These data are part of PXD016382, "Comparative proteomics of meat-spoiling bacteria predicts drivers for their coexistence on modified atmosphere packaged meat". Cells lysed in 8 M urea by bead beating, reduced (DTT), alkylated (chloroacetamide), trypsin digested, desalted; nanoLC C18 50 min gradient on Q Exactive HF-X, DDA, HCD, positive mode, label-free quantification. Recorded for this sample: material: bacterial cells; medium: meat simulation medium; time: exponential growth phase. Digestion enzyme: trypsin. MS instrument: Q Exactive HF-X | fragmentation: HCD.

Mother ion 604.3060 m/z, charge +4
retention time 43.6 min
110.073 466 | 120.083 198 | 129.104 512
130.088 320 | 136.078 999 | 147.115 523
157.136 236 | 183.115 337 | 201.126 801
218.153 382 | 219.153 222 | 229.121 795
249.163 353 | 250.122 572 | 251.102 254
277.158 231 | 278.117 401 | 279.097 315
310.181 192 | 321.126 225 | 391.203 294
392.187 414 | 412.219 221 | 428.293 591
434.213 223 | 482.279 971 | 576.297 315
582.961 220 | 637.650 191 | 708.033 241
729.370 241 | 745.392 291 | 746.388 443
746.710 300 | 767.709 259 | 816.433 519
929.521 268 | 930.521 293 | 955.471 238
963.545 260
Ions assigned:
immonium Y: 136.078
a2: 201.126
b2: 229.121
y4: 428.293
y1: 147.115
y1-H2O: 129.104
immonium H: 110.073
b3: 392.187
y2: 218.153
y1-NH3: 130.088
y20+++: 767.709
y19+++: 729.370
y8: 955.471
y7-NH3++: 412.219
Top candidate: IDYIVHQMAM(+15.99)AGLDQHM(+15.99)PLAK (weak); IDYIVHQM(+15.99)AMAGLDQHM(+15.99)PLAK (very weak); IDYIVHQM(+15.99)AM(+15.99)AGLDQHMPLAK (very weak)
Too few site-determining ions to place the modification firmly.
Taxon: Carnobacterium maltaromaticum
Observed mass: 2413.195 Da